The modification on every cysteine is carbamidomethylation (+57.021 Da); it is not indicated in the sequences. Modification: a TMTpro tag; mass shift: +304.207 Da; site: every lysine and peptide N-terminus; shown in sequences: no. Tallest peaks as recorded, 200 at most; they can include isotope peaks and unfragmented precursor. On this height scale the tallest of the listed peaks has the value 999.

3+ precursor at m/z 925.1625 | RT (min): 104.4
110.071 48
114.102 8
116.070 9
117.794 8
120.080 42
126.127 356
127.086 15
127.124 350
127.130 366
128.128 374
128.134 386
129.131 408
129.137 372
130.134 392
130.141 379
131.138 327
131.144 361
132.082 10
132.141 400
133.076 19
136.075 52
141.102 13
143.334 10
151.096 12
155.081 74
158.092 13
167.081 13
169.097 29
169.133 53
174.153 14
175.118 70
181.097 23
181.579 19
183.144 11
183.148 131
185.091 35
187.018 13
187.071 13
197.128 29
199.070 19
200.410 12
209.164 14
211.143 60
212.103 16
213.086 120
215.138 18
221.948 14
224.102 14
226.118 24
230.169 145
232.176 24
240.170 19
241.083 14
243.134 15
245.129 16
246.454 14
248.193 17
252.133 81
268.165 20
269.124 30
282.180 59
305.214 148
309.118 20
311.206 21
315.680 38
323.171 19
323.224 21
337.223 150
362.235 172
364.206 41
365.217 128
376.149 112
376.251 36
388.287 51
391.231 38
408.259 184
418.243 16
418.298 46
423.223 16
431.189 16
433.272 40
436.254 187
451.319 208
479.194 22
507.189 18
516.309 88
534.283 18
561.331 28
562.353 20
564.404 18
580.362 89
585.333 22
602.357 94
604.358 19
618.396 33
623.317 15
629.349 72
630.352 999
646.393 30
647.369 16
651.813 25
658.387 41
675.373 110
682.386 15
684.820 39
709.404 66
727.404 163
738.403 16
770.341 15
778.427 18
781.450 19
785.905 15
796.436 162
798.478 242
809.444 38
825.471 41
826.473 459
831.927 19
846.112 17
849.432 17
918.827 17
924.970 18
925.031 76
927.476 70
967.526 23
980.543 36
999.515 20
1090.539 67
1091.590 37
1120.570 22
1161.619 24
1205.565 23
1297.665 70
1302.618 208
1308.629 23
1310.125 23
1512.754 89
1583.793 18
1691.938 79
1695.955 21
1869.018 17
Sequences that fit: {"GPGNPVPGPLAPLPDYMSEEK": "99%"}
Backbone bonds with an ion: 16 of 20
Protein: Pre-mRNA-processing-splicing factor 8 (Prpf8, Q99PV0)
Residues: 9-29
Organism: Mus musculus
Annotation:
y1 451.32
y2 580.36
y3 709.40
y4 796.44
y5 927.48
y6 1090.54
y7 1205.57
y8 1302.62
y8(2+) 651.81
y10 1512.75
y11 1583.79
b1 362.24
b3 516.31
b4 630.35
b5 727.40
b6 826.47
b8 980.54
y2-H2O 562.35
y4-H2O 778.43
b6-NH3 809.44
a4 602.36
a6 798.48
internal PG-CO 127.09
internal AP-CO 141.10
internal PG 155.08
internal AP 169.10
internal PV-CO 169.13
internal PL-CO 183.15
internal PD-CO 185.09
internal PV 197.13
internal PL 211.14
internal NP 212.10
internal PD 213.09
internal PGP 252.13
internal GPL 268.17
internal PGN 269.12
internal PLA 282.18
internal PGPL 365.22
internal PDY 376.15
internal PLPD 423.22
internal PGPLA 436.25
internal PDYM 507.19
imm(Y) 136.08
whole tag 305.21
tag reporter 126.13
tag reporter 127.12
tag reporter 127.13
tag reporter 128.13
tag reporter 128.13
tag reporter 129.13
tag reporter 129.14
tag reporter 130.13
tag reporter 130.14
tag reporter 131.14
tag reporter 131.14
tag reporter 132.14

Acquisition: Sample species: Mus musculus. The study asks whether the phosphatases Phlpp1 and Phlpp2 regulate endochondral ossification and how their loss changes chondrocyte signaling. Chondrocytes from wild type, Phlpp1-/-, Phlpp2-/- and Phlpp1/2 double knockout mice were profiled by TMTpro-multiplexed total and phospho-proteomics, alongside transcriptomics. Sample conditions: material: chondrocytes; extract: total protein (unenriched); fraction: 04. The peptides come from proteins digested with trypsin. The instrument in this experiment was Orbitrap Fusion Lumos.